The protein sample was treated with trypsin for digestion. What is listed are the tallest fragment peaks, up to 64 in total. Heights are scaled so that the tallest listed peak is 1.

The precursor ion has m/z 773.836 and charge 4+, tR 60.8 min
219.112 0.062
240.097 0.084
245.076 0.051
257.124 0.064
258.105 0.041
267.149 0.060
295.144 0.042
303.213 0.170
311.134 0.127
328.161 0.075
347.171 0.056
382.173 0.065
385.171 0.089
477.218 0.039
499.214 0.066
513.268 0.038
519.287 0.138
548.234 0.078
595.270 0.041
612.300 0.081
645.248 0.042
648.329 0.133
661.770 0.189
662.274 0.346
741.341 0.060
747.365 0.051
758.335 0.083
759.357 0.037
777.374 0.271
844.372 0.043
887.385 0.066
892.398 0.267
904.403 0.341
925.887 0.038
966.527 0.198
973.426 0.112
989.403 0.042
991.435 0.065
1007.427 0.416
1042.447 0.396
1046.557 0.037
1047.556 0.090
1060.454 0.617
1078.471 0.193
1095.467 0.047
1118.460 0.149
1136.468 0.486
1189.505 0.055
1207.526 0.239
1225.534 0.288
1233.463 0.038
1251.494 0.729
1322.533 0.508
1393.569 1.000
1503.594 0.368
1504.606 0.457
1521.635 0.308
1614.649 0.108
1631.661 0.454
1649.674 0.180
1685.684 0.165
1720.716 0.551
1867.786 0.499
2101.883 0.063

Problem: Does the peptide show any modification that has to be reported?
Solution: None to report.

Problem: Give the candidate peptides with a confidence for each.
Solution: YPSAENLESSFFAQQAADEDDEESEKR
Est. probability: 0.98

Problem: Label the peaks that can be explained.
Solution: {"internal-FA": 219.112, "internal-DE": 245.076, "internal-QQ": 257.124, "internal-FF-CO": 267.149, "internal-FF": 295.144, "y2": 303.213, "internal-AQQ": 328.161, "internal-FAQ": 347.171, "internal-SFF": 382.173, "internal-PSAE": 385.171, "internal-PSAEN": 499.214, "y4": 519.287, "b5": 548.234, "internal-PSAENL": 612.300, "b6-NH3": 645.248, "y5": 648.329, "y11++": 661.770, "b6": 662.274, "b7-NH3": 758.335, "y6-H2O": 759.357, "y6": 777.374, "b8-NH3": 887.385, "y7": 892.398, "b8": 904.403, "y16-NH3++": 925.887, "b9-H2O": 973.426, "b9": 991.435, "y8": 1007.427, "y18-H2O++": 1042.447, "b10-H2O": 1060.454, "b10": 1078.471, "y9-H2O": 1118.460, "y9": 1136.468, "b11-H2O": 1207.526, "b11": 1225.534, "y10": 1251.494, "y11": 1322.533, "y12": 1393.569, "y13-NH3": 1504.606, "y13": 1521.635, "y14-H2O": 1631.661, "y14": 1649.674, "y15": 1720.716, "y16": 1867.786, "y18": 2101.883}

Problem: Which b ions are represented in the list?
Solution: b5, b6, b8, b9, b10 and b11.

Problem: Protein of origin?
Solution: Mannose-1-phosphate guanyltransferase (SMACR_06963, A0A8S8ZJ48), residues 229 to 255.

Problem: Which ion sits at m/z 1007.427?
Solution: m/z 1007.427 is labelled y8, which refers to the last 8 residues (DDEESEKR), charge 1+.